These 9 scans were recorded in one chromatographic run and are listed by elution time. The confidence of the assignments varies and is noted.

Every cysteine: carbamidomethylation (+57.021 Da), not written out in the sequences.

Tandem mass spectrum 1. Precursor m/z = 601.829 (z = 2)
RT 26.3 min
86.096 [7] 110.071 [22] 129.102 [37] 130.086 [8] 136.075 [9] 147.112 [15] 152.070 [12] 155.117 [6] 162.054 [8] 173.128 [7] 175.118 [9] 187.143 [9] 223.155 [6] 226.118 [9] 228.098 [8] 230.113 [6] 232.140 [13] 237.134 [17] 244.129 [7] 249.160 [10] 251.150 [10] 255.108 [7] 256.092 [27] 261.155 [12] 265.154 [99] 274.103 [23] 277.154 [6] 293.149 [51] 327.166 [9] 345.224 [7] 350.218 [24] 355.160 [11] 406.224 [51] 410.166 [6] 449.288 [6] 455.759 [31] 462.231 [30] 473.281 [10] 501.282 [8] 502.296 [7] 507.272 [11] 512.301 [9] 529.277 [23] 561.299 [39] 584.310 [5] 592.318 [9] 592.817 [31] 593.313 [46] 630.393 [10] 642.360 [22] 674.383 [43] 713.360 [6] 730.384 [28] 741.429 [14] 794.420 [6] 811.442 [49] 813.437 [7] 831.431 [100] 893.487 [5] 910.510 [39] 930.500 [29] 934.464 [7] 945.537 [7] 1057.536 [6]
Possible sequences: no peptide assigned
Measured neutral mass: 1201.643 Da

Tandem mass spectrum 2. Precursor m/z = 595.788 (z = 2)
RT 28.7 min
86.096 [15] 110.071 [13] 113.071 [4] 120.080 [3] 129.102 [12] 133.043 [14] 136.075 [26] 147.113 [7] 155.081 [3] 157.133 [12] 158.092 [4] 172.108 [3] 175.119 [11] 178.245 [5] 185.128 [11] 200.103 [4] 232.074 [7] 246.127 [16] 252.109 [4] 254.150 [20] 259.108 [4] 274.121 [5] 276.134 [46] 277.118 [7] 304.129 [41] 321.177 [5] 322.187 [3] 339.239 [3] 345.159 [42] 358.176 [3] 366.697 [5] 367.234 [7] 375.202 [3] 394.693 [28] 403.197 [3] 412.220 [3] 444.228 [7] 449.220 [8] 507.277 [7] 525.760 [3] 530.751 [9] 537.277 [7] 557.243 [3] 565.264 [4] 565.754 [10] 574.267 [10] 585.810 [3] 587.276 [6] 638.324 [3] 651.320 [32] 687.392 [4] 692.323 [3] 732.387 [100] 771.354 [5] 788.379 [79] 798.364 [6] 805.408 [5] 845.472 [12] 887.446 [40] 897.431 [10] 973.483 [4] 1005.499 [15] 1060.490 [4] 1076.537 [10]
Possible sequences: {"[Delta:H(2)C(2)]-NYVHNNTFR": 0.85, "anything else": 0.15}
Intensity explained: 45%; Backbone bonds with an ion: 7 of 8; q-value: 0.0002; Measured neutral mass: 1189.561 Da
Explained peaks: immonium H = 110.071 | a1 = 113.071 | immonium F = 120.080 | immonium Y = 136.075 | y1-NH3 = 158.092 | y1 = 175.119 | int. HN = 252.109 | a2 = 276.134 | b2 = 304.129 | y2 = 322.187 | a3 = 375.202 | y6(2+) = 394.693 | b3 = 403.197 | y7(2+) = 444.228 | y8(2+) = 525.760 | y4 = 537.277 | parent-NH3(2+) = 587.276 | y5 = 651.320 | y6-NH3 = 771.354 | y6 = 788.379 | y7 = 887.446

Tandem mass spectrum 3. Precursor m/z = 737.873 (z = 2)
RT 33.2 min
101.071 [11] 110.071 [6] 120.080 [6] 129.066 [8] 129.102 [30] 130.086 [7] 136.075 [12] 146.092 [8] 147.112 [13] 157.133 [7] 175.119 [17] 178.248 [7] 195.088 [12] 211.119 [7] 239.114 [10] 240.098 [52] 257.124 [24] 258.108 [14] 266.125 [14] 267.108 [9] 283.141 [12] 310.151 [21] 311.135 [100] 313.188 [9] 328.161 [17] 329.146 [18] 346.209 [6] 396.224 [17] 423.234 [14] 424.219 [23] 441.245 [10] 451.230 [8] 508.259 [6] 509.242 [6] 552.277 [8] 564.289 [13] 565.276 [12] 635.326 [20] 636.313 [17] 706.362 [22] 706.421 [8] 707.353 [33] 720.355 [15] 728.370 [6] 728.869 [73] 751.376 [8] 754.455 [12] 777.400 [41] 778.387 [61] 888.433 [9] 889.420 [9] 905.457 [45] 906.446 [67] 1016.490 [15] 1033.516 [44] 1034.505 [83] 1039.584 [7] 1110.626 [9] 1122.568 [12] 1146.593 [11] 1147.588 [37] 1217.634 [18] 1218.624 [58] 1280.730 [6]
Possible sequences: {"QQALQQAAANFQ[Deamidated]R": 0.85, "anything else": 0.15}
Intensity explained: 60%; Backbone bonds with an ion: 10 of 12; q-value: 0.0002; Measured neutral mass: 1473.731 Da
Explained peaks: a1 = 101.071 | immonium F = 120.080 | y1 = 175.119 | b2-H2O = 239.114 | b2-NH3 = 240.098 | b2 = 257.124 | b3-H2O = 310.151 | b3-NH3 = 311.135 | int. QAL = 313.188 | b3 = 328.161 | b4-H2O = 423.234 | b4-NH3 = 424.219 | b4 = 441.245 | y3 = 451.230 | y9-NH3(2+) = 509.242 | b5-NH3 = 552.277 | y4 = 565.276 | y5 = 636.313 | y6 = 707.353 | parent-H2O(2+) = 728.869 | b7-NH3 = 751.376 | y7 = 778.387 | y8-NH3 = 889.420 | y8 = 906.446 | y9 = 1034.505 | y10 = 1147.588 | y11 = 1218.624

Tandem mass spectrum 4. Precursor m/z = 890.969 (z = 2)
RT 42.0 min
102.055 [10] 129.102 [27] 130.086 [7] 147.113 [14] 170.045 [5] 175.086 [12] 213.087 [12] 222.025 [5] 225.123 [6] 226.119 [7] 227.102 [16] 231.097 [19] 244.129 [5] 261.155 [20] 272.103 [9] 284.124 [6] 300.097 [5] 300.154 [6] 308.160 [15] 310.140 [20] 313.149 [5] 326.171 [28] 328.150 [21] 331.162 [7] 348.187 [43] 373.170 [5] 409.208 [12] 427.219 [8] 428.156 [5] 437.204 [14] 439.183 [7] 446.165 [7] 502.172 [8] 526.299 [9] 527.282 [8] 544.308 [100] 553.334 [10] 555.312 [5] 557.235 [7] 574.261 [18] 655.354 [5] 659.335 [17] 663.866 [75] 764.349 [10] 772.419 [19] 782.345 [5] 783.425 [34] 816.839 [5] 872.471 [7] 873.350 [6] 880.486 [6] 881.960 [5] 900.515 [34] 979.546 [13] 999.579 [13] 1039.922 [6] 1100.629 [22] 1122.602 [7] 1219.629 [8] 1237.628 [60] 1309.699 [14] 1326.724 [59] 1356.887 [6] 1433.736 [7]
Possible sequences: {"[Glu->pyro-Glu]-ELTEPETVKLDPVSNK": 0.70, "anything else": 0.30}
Measured neutral mass: 1779.923 Da
Explained peaks: immonium E = 102.055 | y1-H2O = 129.102 | y1-NH3 = 130.086 | y1 = 147.113 | int. DP = 213.087 | b2 = 225.123 | int. EP = 227.102 | int. TE = 231.097 | y2-NH3 = 244.129 | y2 = 261.155 | b3-H2O = 308.160 | int. TEP-H2O = 310.140 | b3 = 326.171 | int. TEP = 328.150 | y3-NH3 = 331.162 | y3 = 348.187 | int. PETV = 427.219 | b4-H2O = 437.204 | y5-H2O = 526.299 | y5-NH3 = 527.282 | y5 = 544.308 | int. PETVK = 555.312 | y12-NH3(2+) = 655.354 | y6 = 659.335 | y12(2+) = 663.866 | b7-H2O = 764.349 | y7 = 772.419 | parent-H2O(2+) = 881.960 | y8 = 900.515 | y9 = 999.579 | y10 = 1100.629 | b10 = 1122.602 | b11-H2O = 1219.629 | b11 = 1237.628 | y12-NH3 = 1309.699 | y12 = 1326.724

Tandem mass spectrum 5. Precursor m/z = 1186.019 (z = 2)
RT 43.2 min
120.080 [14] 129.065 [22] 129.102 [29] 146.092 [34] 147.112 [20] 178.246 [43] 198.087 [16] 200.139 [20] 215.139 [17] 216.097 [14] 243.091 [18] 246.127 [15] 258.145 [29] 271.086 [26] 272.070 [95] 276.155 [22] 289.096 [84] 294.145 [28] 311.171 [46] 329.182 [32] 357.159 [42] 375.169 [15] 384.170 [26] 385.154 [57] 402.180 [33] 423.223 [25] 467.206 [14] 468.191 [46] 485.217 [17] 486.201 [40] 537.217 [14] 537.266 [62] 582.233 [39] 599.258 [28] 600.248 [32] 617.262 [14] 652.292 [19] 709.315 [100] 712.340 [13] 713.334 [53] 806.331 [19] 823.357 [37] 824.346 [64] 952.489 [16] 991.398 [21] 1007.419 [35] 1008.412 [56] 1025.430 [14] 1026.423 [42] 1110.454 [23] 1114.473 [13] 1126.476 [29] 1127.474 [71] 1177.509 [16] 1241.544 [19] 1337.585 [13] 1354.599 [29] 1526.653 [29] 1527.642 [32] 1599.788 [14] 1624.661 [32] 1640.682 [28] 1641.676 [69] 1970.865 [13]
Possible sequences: {"QCLTNINGDNITW[Dioxidation]NGDNFDK": 0.35, "anything else": 0.65}
Measured neutral mass: 2370.023 Da
Explained peaks: immonium F = 120.080 | y1-H2O = 129.102 | y1 = 147.112 | b2-H2O = 271.086 | b2-NH3 = 272.070 | b2 = 289.096 | int. LTN-H2O = 311.171 | int. LTN = 329.182 | int. CLT-H2O = 357.159 | int. CLT = 375.169 | b3-H2O = 384.170 | b3-NH3 = 385.154 | b3 = 402.180 | b4-H2O = 485.217 | b4-NH3 = 486.201 | b5-H2O = 599.258 | b5-NH3 = 600.248 | b6-H2O = 712.340 | b6-NH3 = 713.334 | y9-H2O = 1110.454 | parent-NH3(2+) = 1177.509 | y10 = 1241.544 | y11-H2O = 1337.585 | y13 = 1527.642 | y14-NH3 = 1624.661 | y14 = 1641.676

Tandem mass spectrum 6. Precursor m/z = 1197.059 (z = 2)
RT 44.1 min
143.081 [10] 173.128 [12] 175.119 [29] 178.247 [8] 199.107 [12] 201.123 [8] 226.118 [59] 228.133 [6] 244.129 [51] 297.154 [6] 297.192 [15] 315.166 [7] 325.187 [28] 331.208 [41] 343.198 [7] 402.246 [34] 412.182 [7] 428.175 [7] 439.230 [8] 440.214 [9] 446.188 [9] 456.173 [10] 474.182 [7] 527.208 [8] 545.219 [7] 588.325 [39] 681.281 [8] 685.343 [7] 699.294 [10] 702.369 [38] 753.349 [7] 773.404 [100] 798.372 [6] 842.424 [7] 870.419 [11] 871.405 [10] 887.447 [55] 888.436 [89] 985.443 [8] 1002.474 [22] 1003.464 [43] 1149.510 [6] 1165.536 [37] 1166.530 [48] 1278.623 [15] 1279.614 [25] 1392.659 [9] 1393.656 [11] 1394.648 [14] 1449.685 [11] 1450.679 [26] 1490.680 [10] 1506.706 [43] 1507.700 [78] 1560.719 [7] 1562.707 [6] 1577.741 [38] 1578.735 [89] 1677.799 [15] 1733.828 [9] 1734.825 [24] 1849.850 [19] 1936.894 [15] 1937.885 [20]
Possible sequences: unidentified
Measured neutral mass: 2392.103 Da

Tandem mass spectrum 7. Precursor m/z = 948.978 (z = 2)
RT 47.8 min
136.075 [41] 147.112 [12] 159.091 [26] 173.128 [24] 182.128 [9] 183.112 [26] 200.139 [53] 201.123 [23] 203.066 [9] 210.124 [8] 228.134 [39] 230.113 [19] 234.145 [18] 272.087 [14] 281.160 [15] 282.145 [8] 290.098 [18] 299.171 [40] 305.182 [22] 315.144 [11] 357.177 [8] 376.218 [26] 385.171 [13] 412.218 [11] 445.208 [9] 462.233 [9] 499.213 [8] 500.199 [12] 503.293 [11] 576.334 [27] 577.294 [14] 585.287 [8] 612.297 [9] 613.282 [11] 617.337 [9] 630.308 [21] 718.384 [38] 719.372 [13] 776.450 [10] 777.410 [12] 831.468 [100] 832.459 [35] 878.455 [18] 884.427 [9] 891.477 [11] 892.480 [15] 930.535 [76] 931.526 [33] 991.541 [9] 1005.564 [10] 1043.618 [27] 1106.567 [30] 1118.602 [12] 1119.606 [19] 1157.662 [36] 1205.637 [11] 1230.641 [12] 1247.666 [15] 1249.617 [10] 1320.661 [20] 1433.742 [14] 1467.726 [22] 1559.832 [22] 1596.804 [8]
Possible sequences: {"EVAYWQ[Deamidated]NIDSISLAASK picked at isotope +1": 0.45, "EVAYWQN[Deamidated]IDSISLAASK picked at isotope +1": 0.40}
Measured neutral mass: 1895.941 Da (M+1 peak)
Explained peaks for the leading candidate: immonium Y = 136.075 | y1 = 147.112 | immonium W = 159.091 | a2 = 201.123 | int. AAS = 230.113 | y2 = 234.145 | b3-H2O = 282.145 | y3 = 305.182 | int. Q[Deamidated]NI = 357.177 | y4 = 376.218 | b4-H2O = 445.208 | y6 = 576.334 | y8 = 776.450 | y9 = 891.477 | y9+i = 892.480 | y11 = 1118.602 | y11+i = 1119.606

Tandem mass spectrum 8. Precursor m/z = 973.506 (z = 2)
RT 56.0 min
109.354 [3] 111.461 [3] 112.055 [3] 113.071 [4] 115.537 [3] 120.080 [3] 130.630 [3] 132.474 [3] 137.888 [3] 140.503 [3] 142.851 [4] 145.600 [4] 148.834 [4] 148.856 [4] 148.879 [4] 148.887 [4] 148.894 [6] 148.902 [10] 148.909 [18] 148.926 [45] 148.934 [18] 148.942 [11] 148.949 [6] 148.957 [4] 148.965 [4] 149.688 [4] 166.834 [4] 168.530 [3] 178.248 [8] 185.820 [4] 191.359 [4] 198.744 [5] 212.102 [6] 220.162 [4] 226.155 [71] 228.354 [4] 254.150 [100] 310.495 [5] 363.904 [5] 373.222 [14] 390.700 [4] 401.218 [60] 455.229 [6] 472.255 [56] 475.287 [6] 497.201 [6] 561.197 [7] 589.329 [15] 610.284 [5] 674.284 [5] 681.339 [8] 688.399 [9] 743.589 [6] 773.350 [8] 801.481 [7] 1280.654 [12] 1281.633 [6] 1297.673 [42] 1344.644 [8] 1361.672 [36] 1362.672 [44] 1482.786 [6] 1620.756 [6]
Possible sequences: {"[Delta:H(2)C(2)]-NIFAIPNSDM[Oxidation]IVNTNLK": 0.85, "anything else": 0.15}
Intensity explained: 64%; Backbone bonds with an ion: 8 of 16; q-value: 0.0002; Measured neutral mass: 1944.997 Da
Explained peaks: a1 = 113.071 | immonium F = 120.080 | int. PN = 212.102 | a2 = 226.155 | b2 = 254.150 | a3 = 373.222 | b3 = 401.218 | b4-NH3 = 455.229 | b4 = 472.255 | y4 = 475.287 | int. PNSDM[Oxidation] = 561.197 | y5 = 589.329 | int. PNSDM[Oxidation]I = 674.284 | y12(2+) = 681.339 | y6 = 688.399 | y7 = 801.481 | y12-CH4SO = 1297.673 | y12-NH3 = 1344.644 | y12 = 1361.672 | y12+i = 1362.672

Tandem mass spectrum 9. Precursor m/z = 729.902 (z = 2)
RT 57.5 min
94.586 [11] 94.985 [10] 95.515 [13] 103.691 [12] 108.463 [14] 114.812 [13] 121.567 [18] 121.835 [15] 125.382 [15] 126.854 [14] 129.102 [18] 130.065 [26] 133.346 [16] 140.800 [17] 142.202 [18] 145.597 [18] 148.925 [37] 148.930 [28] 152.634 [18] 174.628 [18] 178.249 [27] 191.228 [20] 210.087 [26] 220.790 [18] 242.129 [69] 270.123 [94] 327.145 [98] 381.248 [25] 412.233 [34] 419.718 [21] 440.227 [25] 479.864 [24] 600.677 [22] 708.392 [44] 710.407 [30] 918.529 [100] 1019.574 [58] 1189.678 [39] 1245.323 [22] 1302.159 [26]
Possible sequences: {"[Delta:H(2)C(2)]-GWGITPIIGIDYK": 0.35, "anything else": 0.65}
Measured neutral mass: 1457.789 Da
Explained peaks: y1-H2O = 129.102 | a2 = 242.129 | b2 = 270.123 | b3 = 327.145 | int. PIIG = 381.248 | a4 = 412.233 | b4 = 440.227 | y6 = 708.392 | y8 = 918.529 | y9 = 1019.574 | y11 = 1189.678

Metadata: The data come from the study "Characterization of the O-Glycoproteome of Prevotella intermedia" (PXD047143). The origin of the sample is Prevotella intermedia ATCC 25611 = DSM 20706. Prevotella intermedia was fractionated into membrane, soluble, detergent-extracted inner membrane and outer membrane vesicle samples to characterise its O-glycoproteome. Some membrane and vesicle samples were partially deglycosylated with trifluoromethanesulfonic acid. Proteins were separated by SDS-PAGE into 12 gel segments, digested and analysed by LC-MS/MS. Recorded for this sample: strain: ATCC 25611. Proteins were subjected to digestion with trypsin. Mass spectrometer used: Orbitrap Fusion Lumos.